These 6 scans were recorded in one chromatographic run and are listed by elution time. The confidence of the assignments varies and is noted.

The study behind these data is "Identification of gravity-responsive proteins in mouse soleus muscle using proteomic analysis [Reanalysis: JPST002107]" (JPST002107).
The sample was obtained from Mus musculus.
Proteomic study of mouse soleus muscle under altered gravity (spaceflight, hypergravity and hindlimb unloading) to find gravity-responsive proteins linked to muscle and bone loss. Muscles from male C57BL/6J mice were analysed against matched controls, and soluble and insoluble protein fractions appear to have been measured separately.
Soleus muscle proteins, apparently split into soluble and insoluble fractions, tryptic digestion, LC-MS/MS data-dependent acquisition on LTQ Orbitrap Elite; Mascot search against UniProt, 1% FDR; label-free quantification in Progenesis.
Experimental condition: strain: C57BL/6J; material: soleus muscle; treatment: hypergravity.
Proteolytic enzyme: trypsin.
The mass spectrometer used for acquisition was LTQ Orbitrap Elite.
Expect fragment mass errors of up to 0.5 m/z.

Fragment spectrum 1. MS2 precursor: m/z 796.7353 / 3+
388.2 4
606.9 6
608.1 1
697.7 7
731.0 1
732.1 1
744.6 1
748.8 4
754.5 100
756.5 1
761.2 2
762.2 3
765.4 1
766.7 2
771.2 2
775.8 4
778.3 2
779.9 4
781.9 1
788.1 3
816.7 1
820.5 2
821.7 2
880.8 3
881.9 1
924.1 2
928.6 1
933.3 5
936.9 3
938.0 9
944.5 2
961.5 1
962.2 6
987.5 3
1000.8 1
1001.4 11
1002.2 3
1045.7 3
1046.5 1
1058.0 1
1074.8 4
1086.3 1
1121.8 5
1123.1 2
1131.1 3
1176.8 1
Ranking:
1. GAP[Oxidation]GPAGPKGSPGEAGRP[Oxidation]GEAGLP[Oxidation]GAK - 65%
2. other - 35%
Observed mass: 2387.184 Da
What each peak is: {"y4": 388.2, "y13^2+": 606.9, "y25^3+": 754.5, "y20^2+": 933.3, "b23^2+": 1001.4, "y23^2+": 1045.7}

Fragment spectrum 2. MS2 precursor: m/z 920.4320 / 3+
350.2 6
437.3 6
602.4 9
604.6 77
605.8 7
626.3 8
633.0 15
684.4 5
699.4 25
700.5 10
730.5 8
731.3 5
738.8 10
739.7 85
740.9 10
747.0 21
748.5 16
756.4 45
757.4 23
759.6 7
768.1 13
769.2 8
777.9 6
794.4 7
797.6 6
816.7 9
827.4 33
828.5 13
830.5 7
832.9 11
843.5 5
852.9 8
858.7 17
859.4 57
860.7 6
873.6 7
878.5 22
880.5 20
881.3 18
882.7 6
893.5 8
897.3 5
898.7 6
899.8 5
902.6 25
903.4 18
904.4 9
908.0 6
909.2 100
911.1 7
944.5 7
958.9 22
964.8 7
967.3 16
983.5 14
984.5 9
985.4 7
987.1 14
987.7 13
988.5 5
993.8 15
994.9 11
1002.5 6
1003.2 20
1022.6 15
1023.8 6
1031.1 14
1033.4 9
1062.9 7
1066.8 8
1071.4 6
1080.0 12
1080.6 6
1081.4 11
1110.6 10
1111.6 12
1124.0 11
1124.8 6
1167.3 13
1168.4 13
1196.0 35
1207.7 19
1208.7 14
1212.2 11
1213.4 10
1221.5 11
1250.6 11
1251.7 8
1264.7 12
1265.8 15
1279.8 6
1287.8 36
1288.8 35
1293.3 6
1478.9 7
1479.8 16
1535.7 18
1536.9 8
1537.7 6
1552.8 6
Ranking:
1. QGPSGSSGERGPP[Oxidation]GPMGPP[Oxidation]GLAGPPGESGR - 65%
2. other - 35%
Observed mass: 2758.274 Da
What each peak is: {"y7^2+": 350.2, "y6": 602.4, "y13^2+": 604.6, "y14^2+": 633.0, "y7": 699.4, "y7 iso1": 700.5, "y16^2+": 747.0, "b16^2+": 748.5, "y8": 756.4, "y8 iso1": 757.4, "y26^3+": 797.6, "y9": 827.4, "y9 iso1": 828.5, "y19^2+": 880.5, "y20^2+": 909.2, "b21^2+": 967.3, "b11-NH3": 983.5, "b11-NH3 iso1": 984.5, "y21^2+": 987.1, "b22^2+": 1002.5, "b23^2+": 1031.1, "y23^2+ or b24^2+": 1080.0, "y12": 1110.6, "y24^2+": 1124.0, "y25^2+": 1167.3, "y26^2+": 1196.0, "y13": 1207.7, "y13 iso1": 1208.7, "b27-H2O^2+": 1212.2, "b27^2+": 1221.5, "b14-NH3": 1250.6, "b14-NH3 iso1": 1251.7, "y14 or b28^2+": 1264.7, "y28^2+": 1287.8, "b29^2+": 1293.3, "b17": 1552.8}

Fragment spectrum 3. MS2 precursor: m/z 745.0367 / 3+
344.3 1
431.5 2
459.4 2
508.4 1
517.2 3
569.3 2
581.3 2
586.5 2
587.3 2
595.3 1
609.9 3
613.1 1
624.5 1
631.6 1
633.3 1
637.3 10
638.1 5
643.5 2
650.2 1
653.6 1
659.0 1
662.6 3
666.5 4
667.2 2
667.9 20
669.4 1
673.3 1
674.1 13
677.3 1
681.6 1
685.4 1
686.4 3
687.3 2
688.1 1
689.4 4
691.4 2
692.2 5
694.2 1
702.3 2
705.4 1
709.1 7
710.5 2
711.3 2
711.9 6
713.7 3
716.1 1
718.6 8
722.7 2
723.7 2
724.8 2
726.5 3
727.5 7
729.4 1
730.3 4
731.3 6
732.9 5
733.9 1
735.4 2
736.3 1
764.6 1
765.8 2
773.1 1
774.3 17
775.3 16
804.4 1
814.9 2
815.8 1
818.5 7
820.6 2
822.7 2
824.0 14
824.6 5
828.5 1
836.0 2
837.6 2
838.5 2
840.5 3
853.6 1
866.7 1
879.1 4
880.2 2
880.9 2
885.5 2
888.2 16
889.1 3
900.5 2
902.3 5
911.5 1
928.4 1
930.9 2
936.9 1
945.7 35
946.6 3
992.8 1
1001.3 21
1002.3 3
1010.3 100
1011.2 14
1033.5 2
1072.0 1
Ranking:
1. TLEDQVSELK[Carbamidomethyl]SKEEEQQR - 55%
2. TLEDQVSE[Carbamidomethyl]LKSKEEEQQR - 15%
3. other - 30%
Same sequence; the site is what is uncertain.
Observed mass: 2232.088 Da
What each peak is (best match): {"b5": 587.3, "y9^2+": 609.9, "y10^2+": 666.5, "y16-H2O^3+": 667.9, "y16^3+": 674.1, "b6": 686.4, "y5": 689.4, "y12^2+": 774.3, "y6": 818.5, "y13^2+": 824.0, "y14^2+": 888.2, "y15^2+": 945.7, "y16-H2O^2+": 1001.3, "y16^2+": 1010.3}

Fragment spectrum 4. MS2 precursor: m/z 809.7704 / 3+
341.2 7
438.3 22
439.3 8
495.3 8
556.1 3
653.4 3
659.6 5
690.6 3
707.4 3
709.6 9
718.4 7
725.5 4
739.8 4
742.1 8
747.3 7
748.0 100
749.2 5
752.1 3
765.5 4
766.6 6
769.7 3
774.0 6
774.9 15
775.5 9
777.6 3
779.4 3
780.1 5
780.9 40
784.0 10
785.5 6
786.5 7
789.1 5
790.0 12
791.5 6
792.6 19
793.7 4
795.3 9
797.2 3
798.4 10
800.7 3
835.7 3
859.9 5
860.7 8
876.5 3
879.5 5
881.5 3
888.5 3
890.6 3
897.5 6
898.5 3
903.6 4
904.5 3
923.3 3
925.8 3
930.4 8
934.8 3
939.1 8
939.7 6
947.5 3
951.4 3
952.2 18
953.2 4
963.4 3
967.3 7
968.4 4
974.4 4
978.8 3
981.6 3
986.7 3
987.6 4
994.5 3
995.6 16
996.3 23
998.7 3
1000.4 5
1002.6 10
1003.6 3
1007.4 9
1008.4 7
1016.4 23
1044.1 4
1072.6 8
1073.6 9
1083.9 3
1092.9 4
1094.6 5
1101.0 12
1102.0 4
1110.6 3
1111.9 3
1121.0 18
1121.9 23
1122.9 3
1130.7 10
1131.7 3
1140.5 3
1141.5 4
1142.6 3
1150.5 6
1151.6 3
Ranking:
1. K[Carbamidomethyl]VFEGETVKLEC[Carbamidomethyl]QISAIPPPK - 25%
2. [Carbamidomethyl]-KVFEGETVKLEC[Carbamidomethyl]QISAIPPPK - 20%
3. KVFEGETVKLE[Carbamidomethyl]C[Carbamidomethyl]QISAIPPPK - 10%
4. KVFEGETVK[Carbamidomethyl]LEC[Carbamidomethyl]QISAIPPPK - 5%
5. other - 40%
Same sequence; the site is what is uncertain.
Observed mass: 2426.289 Da
What each peak is (best match): {"y3": 341.2, "y4": 438.3, "y4 iso1": 439.3, "y7": 709.6, "b6": 747.3, "y20^3+": 748.0, "b8": 947.5, "b17^2+": 995.6, "y10": 1110.6, "y20^2+": 1121.9}

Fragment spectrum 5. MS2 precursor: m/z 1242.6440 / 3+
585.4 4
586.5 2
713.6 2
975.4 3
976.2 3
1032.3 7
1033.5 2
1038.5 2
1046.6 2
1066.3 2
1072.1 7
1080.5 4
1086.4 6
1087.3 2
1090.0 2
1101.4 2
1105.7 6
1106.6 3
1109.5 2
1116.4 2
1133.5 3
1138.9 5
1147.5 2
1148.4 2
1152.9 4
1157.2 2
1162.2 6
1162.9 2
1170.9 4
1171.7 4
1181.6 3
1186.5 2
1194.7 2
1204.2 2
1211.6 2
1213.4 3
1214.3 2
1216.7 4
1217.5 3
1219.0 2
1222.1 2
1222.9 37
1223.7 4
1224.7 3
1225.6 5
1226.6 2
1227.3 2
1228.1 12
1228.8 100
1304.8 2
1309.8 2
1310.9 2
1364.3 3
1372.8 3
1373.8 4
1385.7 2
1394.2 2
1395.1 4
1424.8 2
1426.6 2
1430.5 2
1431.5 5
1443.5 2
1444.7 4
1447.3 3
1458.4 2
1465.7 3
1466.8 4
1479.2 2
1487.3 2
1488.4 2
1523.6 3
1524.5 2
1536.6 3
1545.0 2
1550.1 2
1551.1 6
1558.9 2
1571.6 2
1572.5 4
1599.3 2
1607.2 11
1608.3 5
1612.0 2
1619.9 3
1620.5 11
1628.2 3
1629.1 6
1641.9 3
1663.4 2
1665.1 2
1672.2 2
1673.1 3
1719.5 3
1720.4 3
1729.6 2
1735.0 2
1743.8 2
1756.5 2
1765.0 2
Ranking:
1. VVANSPANADYQER[Deamidated]FNPSVLKDSALSTHKPIEVK - 30%
2. VVANSPANADYQ[Deamidated]ERFNPSVLKDSALSTHKPIEVK - 25%
3. VVANSPANADYQERFN[Deamidated]PSVLKDSALSTHKPIEVK - 10%
4. VVANSPAN[Deamidated]ADYQERFNPSVLKDSALSTHKPIEVK - 10%
5. other - 25%
Same sequence; the site is what is uncertain.
Observed mass: 3724.910 Da
What each peak is (best match): {"y5": 585.4, "y5 iso1": 586.5, "y20^2+": 1105.7, "y11": 1222.9, "y11 iso1": 1223.7, "y12": 1309.8, "y12 iso1": 1310.9, "y26^2+": 1487.3}

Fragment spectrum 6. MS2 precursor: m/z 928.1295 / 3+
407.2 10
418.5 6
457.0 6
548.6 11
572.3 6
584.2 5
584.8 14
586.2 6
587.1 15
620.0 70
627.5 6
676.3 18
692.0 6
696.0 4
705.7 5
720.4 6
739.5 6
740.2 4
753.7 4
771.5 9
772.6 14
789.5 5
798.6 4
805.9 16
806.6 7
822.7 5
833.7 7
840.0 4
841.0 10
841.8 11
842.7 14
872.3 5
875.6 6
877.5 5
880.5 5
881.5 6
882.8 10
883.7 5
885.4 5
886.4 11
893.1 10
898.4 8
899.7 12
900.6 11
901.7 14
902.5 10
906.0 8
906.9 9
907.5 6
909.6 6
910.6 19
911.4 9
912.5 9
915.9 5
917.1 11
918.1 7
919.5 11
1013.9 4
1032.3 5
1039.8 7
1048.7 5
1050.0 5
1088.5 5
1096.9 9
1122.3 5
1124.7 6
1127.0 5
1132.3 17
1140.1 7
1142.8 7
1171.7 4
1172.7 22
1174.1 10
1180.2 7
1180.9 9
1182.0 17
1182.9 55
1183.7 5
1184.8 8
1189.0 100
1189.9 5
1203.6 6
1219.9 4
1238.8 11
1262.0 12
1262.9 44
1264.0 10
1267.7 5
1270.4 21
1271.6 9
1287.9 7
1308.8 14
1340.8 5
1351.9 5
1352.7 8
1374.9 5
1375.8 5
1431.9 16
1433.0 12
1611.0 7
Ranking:
1. [Carbamidomethyl]-YYRSPWEQAIGSDPELLEALYPK - 55%
2. other - 45%
Observed mass: 2781.367 Da
What each peak is: {"y3": 407.2, "y10^2+": 587.1, "b9^2+": 620.0, "b4": 627.5, "b10^2+": 676.3, "y6": 720.4, "b13^2+": 805.9, "y7": 833.7, "b6": 910.6, "b6 iso1": 911.4, "b17^2+": 1032.3, "b18^2+": 1096.9, "y20^2+": 1122.3, "b19^2+": 1132.3, "y10": 1172.7, "b20^2+": 1189.0, "b9": 1238.8, "b21^2+": 1270.4, "y11": 1287.9, "b10": 1351.9, "y12": 1374.9, "y12 iso1": 1375.8, "y13": 1431.9, "y13 iso1": 1433.0, "b13": 1611.0}